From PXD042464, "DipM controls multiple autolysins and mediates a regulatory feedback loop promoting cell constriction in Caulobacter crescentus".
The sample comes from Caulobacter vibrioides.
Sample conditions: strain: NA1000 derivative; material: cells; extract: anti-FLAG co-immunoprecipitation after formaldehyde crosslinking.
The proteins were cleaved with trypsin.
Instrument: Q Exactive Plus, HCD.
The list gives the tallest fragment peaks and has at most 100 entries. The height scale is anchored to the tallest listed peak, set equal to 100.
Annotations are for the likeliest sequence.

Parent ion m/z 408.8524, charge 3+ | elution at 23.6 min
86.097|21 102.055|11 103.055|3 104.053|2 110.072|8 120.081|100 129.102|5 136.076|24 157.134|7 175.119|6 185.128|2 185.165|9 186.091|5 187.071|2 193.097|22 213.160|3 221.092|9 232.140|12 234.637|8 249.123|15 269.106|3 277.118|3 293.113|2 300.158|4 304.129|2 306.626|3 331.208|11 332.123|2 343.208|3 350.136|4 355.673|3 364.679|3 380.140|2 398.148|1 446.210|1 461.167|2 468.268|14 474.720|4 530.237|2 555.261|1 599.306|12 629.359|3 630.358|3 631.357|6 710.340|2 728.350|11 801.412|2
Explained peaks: {"102.06": "E immonium", "104.05": "M immonium", "110.07": "H immonium", "120.08": "F immonium", "136.08": "Y immonium", "175.12": "y1", "187.07": "internal EG", "193.10": "internal GY-CO", "221.09": "internal GY", "232.14": "y2", "234.64": "y4++", "249.12": "a2", "269.11": "internal MH", "277.12": "b2", "293.11": "internal YE", "300.16": "y5++", "331.21": "y3", "332.12": "internal EGY-H2O", "350.14": "internal EGY", "355.67": "y6-H2O++", "364.68": "y6++", "380.14": "internal EMH-H2O", "398.15": "internal EMH", "446.21": "y7++", "468.27": "y4", "474.72": "y8++", "530.24": "y9-H2O++", "599.31": "y5", "710.34": "y6-H2O", "728.35": "y6"}
Ranking: {"FEGYEMHVGR": 0.99}
Molecular formula: C54H77N15O16S; Intensity explained: 79%; Cleavages seen: 8 of 9; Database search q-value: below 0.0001; From protein: Cobyric acid synthase (cobQ, A0A0H3C8A6); Position in protein: 386-395; Species: Caulobacter vibrioides; Precursor neutral mass: 1223.535 Da; Residues the ladder does not order: F1-E2